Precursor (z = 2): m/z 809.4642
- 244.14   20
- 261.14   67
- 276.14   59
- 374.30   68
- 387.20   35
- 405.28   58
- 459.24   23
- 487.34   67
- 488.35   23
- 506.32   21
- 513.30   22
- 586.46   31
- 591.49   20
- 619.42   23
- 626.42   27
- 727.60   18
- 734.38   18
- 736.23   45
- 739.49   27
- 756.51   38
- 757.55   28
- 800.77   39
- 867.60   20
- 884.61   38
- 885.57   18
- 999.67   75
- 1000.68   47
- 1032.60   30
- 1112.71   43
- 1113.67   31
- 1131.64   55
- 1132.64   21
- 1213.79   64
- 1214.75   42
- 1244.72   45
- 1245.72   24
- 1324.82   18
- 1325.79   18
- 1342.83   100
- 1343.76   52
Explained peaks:
mz,ion
261.14,y2+ +NK
374.30,y3+ +L
487.34,y4+ +I
586.46,y5+ +V
756.51,y7+ +GL
884.61,y8+ +Q
999.67,y9+ +D
1112.71,y10+ +I
1213.79,y11+ +T
1342.83,y12+ +E
736.23,y13++ +K
276.14,b2+ +FK
405.28,b3+ +E
506.32,b4+ +T
619.42,b5+ +I
734.38,b6+ +D
1032.60,b9+ +QGL
1131.64,b10+ +V
1244.72,b11+ +I
244.14,y2-NH3+
739.49,y7-NH3+
867.60,y8-NH3+
1324.82,y12-H2O+
1325.79,y12-NH3+
387.20,b3-H2O+
591.49,a5+
800.77,parent-H2O++
885.57,y8+ isotope
1000.68,y9+ isotope
1113.67,y10+ isotope
1132.64,b10+ isotope
1214.75,y11+ isotope
1245.72,b11+ isotope
1343.76,y12+ isotope
Peptide: FKETIDQGLVILNK
Confidence: 0.99
Molecular formula: C74H124N18O22
Theoretical neutral mass: 1616.9138 Da
Precursor mass error: +0.1 ppm
Backbone bonds with an ion: 11 of 13
Residues the ladder does not order: G8-L9, N13-K14

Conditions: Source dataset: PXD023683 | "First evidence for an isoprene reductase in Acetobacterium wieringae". Recorded for this sample: organism: enrichment culture (Acetobacterium wieringae and Comamonas sp.); material: cells; medium: H2/bicarbonate minimal medium; treatment: no isoprene; time: 10 days. Protease for the digest: trypsin. Acquisition details: instrument Orbitrap Fusion Lumos, fragmentation HCD. The fragment scans are low resolution (about ±0.5 m/z).